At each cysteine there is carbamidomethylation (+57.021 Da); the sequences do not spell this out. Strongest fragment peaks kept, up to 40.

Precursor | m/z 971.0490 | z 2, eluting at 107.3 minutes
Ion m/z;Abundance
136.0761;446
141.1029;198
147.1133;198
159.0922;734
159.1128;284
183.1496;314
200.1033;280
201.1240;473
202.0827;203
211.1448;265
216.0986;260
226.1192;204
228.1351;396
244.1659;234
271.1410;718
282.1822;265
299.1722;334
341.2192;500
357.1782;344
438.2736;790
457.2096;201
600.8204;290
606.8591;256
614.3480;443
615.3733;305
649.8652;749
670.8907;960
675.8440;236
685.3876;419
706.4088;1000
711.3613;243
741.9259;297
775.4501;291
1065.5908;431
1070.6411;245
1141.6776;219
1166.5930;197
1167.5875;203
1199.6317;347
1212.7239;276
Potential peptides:
* LPVSLAGHPVVAAQAAAVQAA	90%
PTMs: none
Mass error: -0.5 ppm
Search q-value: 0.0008
Taxon: Homo sapiens
Order taken from the database: L1-P2, V3-H8, P9-V11, A17-A21
Ion assignments: a2 (183.15), b2 (211.14), y3-H2O (271.14), int(AVQ) (299.17), int(VVAA) (341.22), int(PVVAA) (438.27), b13^2 (606.86), b14^2 (670.89), b15^2 (706.41), b16^2 (741.93), b8 (775.45), b11 (1070.64), b12 (1141.68), b13 (1212.72)

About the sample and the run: Digestion was done with trypsin. The peptide ions were fragmented by HCD; the mass spectrometer was Q Exactive HF.